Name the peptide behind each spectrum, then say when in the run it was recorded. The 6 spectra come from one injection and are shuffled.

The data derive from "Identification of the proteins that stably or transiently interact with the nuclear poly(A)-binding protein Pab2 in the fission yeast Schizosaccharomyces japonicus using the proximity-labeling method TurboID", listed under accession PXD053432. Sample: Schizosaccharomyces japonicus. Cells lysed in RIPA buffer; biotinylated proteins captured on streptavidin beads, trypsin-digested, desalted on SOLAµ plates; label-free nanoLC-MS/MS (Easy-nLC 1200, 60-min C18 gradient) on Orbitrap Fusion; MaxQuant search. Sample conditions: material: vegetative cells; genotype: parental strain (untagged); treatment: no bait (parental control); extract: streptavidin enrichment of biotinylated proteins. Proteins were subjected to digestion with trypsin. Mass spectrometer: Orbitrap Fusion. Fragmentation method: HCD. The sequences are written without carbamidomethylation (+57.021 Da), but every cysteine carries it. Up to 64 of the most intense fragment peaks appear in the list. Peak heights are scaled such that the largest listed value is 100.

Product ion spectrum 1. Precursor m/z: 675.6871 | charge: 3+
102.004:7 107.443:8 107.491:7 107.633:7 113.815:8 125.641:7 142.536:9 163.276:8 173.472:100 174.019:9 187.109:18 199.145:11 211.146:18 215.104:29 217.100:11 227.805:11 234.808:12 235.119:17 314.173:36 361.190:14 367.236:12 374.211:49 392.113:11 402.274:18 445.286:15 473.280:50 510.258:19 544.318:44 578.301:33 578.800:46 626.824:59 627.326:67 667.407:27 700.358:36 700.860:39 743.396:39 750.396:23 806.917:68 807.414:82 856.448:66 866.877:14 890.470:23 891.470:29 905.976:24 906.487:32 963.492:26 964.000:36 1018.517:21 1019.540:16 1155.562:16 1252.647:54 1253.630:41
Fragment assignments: 402.274: y4+; 743.396: y7+; 890.470: y8+; 1018.517: y9+; 578.301: y10++; 1252.647: y11+; 626.824: y11++; 700.358: y12++; 806.917: y14++; 856.448: y15++; 905.976: y16++; 963.492: y17++; 215.104: b2+; 314.173: b3+; 510.258: b5-NH3+; 187.109: a2+; 361.190: internal-NVF; 578.800: y10++ isotope; 627.326: y11++ isotope; 700.860: y12++ isotope; 807.414: y14++ isotope; 964.000: y17++ isotope
Potential peptides:
* VDVVNVFPHQFPEDIAAK	99%
tR = 49.7 min

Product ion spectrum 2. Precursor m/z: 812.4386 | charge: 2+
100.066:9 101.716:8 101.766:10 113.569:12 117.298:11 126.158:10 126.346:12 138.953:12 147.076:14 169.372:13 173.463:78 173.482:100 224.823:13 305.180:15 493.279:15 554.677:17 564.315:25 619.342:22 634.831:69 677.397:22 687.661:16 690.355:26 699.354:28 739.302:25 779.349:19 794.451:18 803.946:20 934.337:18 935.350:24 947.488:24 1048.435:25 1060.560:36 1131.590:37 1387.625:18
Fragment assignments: 305.180: y3+; 619.342: y6+; 947.488: y9+; 1060.560: y10+; 1131.590: y11+; 634.831: y12++; 699.354: y13++; 493.279: b4+; 564.315: b5+; 677.397: b6+; 690.355: y13-H2O++
Potential peptides:
* LLEHALEQASNISAK	99%
tR = 36.1 min

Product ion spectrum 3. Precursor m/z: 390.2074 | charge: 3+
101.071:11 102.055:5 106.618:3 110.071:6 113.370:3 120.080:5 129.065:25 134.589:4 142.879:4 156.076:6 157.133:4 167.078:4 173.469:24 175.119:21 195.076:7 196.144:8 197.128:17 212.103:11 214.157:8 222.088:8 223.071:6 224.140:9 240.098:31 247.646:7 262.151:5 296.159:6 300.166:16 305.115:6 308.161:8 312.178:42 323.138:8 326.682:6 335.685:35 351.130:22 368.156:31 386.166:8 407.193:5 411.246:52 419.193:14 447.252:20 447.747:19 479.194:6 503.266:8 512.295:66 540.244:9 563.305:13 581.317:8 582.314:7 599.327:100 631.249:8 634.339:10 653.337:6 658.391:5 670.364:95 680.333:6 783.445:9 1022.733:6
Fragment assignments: 175.119: y1+; 312.178: y2+; 411.246: y3+; 512.295: y4+; 599.327: y5+; 300.166: y5++; 670.364: y6+; 335.685: y6++; 783.445: y7+; 386.166: b3+; 247.646: y4-H2O++; 581.317: y5-H2O+; 653.337: y6-NH3+; 326.682: y6-H2O++; 447.252: y8-H2O++; 447.747: y8-NH3++; 240.098: b2-H2O+; 368.156: b3-H2O+; 102.055: a1+; 101.071: immonium Q; 110.071: immonium H
Potential peptides:
* EQQIASTVHR	99%
tR = 14.7 min

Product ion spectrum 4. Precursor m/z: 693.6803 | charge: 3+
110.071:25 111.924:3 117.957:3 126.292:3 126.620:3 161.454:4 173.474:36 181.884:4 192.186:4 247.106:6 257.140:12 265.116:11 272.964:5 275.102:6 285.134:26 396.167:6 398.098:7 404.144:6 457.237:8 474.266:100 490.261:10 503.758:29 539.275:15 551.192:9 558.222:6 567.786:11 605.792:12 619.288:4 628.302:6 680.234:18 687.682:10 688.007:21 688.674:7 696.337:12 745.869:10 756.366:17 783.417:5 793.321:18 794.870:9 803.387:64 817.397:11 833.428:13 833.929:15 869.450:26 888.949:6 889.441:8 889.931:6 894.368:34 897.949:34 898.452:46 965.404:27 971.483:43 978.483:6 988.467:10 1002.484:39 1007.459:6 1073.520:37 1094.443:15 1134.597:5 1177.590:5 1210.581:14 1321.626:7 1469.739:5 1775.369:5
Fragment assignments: 474.266: y4+; 817.397: y7+; 1002.484: y9+; 1073.520: y10+; 1210.581: y11+; 605.792: y11++; 833.428: y15++; 897.949: y16++; 971.483: y17++; 285.134: b2+; 628.302: b5+; 756.366: b6+; 869.450: b7+; 503.758: b8++; 539.275: b9++; 567.786: b10++; 696.337: b12++; 745.869: b13++; 803.387: b14++; 457.237: y4-NH3+; 888.949: y16-H2O++; 889.441: y16-NH3++; 396.167: b3-H2O+; 794.870: b14-NH3++; 257.140: a2+; 688.007: precursor-NH3+++; 110.071: immonium H; 833.929: y15++ isotope; 898.452: y16++ isotope
Potential peptides:
* HFETLQLHAGQEVDPTTR	99%
tR = 33.2 min

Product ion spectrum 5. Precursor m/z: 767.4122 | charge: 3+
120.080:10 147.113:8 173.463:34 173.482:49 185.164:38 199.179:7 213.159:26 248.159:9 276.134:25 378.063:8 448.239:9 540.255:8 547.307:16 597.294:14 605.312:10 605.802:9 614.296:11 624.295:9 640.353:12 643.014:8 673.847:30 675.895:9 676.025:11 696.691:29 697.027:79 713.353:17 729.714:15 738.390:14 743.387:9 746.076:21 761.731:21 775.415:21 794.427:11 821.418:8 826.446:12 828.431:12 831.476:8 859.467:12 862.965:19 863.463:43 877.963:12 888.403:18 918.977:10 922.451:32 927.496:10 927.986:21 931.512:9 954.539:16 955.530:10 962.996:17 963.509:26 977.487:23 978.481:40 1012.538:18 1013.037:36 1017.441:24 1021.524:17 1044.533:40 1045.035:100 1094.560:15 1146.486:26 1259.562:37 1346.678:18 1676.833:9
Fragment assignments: 147.113: y1+; 248.159: y2+; 448.239: y4+; 547.307: y5+; 775.415: y7+; 922.451: y8+; 1021.524: y9+; 1346.678: y12+; 673.847: y12++; 794.427: y14++; 862.965: y15++; 927.496: y16++; 962.996: y17++; 1044.533: y18++; 696.691: y18+++; 729.714: y19+++; 213.159: b2+; 713.353: b6+; 826.446: b7+; 954.539: b8+; 640.353: b11++; 918.977: y16-NH3++; 1012.538: y18-CH4SO++; 185.164: a2+; 746.076: precursor-CH4SO+++; 761.731: precursor-NH3+++; 1013.037: y18-CH4SO++ isotope
Potential peptides:
* IVYAEHLKPEVVM[Oxidation]EVVEATK	99%
tR = 45.8 min

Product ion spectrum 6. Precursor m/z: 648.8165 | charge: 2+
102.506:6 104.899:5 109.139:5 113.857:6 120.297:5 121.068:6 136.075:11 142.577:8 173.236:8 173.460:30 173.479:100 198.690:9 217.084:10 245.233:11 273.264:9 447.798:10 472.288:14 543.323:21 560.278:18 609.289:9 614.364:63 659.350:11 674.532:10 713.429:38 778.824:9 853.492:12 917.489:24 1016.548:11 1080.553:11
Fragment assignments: 472.288: y4+; 543.323: y5+; 614.364: y6+; 713.429: y7+; 917.489: y9+; 1080.553: y10+; 217.084: b2+; 853.492: y9-CH4SO+; 1016.548: y10-CH4SO+; 136.075: immonium Y
Potential peptides:
* SEYGM[Oxidation]VAASPLR	99%
tR = 30.0 min